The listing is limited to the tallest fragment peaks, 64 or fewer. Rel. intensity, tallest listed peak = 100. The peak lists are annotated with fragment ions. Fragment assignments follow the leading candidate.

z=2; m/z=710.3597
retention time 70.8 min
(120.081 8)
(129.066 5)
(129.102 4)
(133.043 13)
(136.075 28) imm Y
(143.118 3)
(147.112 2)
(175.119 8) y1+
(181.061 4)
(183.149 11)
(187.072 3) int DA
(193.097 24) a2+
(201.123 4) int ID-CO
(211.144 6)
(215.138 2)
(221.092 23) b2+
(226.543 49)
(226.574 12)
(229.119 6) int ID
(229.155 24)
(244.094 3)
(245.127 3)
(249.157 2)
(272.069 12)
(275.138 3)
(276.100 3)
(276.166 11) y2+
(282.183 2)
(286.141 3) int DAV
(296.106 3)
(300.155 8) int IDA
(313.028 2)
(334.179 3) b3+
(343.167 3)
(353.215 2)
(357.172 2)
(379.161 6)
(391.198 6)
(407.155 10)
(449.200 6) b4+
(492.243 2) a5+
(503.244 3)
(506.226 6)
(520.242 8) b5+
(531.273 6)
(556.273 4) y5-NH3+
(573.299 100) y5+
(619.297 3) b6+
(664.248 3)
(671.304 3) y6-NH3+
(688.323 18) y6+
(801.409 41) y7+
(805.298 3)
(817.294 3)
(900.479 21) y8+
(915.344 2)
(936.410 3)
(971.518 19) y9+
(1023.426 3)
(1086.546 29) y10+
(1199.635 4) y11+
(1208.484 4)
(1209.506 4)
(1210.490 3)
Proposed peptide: GYIDAVIDPAETR
ID confidence: 99%
Alternatives: none
Precursor mass error: +0.5 ppm
Matched intensity: 60%
Bond coverage: 9 of 12
Species: Fervidobacterium changbaicum
Order not shown by the fragments: G1-Y2, P9-E11

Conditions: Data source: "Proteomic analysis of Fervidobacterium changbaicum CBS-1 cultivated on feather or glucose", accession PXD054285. Taxonomy: Fervidobacterium changbaicum. Comparative shotgun proteomics of the thermophilic bacterium Fervidobacterium changbaicum CBS-1 grown anaerobically on chicken feather or glucose as sole carbon source. Cellular proteome and exoproteome were analysed to find enzymes involved in feather keratin degradation. Conditions of this sample: strain: CBS-1; genome: CP026721. The digestion used trypsin. Run on Orbitrap Exploris 480.